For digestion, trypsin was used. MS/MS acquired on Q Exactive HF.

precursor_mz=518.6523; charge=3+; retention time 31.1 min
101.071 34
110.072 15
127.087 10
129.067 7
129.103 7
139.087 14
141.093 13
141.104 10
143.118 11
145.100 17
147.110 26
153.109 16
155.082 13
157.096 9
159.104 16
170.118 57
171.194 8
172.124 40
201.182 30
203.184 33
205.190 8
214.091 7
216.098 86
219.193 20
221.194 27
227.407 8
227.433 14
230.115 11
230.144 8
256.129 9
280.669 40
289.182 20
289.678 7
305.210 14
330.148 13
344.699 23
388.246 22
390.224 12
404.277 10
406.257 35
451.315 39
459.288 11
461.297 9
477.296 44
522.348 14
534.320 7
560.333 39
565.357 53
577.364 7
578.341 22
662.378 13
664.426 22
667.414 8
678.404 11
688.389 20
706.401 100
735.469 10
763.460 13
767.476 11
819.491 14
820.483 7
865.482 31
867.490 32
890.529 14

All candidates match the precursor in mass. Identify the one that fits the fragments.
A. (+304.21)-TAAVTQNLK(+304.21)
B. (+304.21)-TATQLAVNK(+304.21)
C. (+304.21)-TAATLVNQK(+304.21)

B.

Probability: 0.99
Ion assignments:
- 451.315: y1
- 565.357: y2
- 664.426: y3
- 735.469: y4
- 406.257: b1
- 477.296: b2
- 578.341: b3
- 706.401: b4
- 819.491: b5
- 890.529: b6
- 459.288: b2-H2O
- 560.333: b3-H2O
- 688.389: b4-H2O
- 678.404: a4
- 101.071: Imm-Q
- 305.210: intact tag